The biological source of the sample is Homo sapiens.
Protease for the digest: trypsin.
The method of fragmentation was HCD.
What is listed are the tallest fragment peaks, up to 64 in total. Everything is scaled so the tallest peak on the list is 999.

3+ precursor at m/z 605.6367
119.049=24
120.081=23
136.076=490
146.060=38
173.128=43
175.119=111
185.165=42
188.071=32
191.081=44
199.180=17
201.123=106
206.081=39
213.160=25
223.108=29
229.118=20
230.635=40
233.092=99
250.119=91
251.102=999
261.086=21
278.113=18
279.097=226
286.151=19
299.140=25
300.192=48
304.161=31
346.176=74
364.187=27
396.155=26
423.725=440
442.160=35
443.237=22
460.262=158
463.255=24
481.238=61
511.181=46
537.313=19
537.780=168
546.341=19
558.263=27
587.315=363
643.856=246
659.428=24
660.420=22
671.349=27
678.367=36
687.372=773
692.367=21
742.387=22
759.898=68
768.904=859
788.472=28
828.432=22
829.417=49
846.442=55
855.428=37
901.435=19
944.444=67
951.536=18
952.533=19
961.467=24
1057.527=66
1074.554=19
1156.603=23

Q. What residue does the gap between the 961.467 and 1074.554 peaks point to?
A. Here the gap is 113.087, a match for leucine or isoleucine (L/I) with its residue mass of 113.084.

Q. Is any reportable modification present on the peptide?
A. Yes, list deamidation on N1.

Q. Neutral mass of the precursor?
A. 1813.888 Da, where the mass equals 3 times (m/z − 1.00728).

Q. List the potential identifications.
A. N[+0.9840]YYSLVLDSALDRER (very high, 99%)

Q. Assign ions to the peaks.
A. a2 (251.102) | y13²⁺ (768.904) | y12²⁺ (687.372) | Y immonium (136.076) | y7²⁺ (423.725) | y10²⁺ (587.315) | y11²⁺ (643.856) | b2 (279.097) | y9²⁺ (537.780) | y3 (460.262) | y1 (175.119) | SL internal (201.123) | YSL-H2O internal (346.176) | y13-H2O²⁺ (759.898) | y8-NH3 (944.444) | y9-NH3 (1057.527) | y8²⁺ (481.238) | y7 (846.442) | y7-NH3 (829.417) | SLV internal (300.192) | b4-H2O (511.181) | SL-CO internal (173.128) | LV-CO internal (185.165) | y3²⁺ (230.635) | y12-H2O²⁺ (678.367) | b3 (442.160) | y2 (304.161) | y5-NH3 (671.349) | y4-NH3 (558.263) | YSL internal (364.187) | LV internal (213.160) | y8 (961.467) | YSLV internal (463.255) | y10-NH3 (1156.603) | y7-H2O (828.432) | y6-NH3 (742.387) | y3-NH3 (443.237) | b2-H2O (261.086) | LD internal (229.118) | y2-H2O (286.151) | y9 (1074.554)

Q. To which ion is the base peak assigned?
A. The ion a2 gives the peak at m/z 251.102; it corresponds to the first 2 residues (NY), charge 1+, minus CO.

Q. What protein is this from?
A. Protocadherin alpha-10 (PCDHA10, Q9Y5I2), residues 402 to 416 (other genes whose proteins hold it: 1).

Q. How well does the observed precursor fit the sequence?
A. The m/z calculates to 605.6355, so the error is +2.0 ppm.

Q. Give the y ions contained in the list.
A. y1, y2, y3, y7, y8, y9, y10, y11, y12 and y13.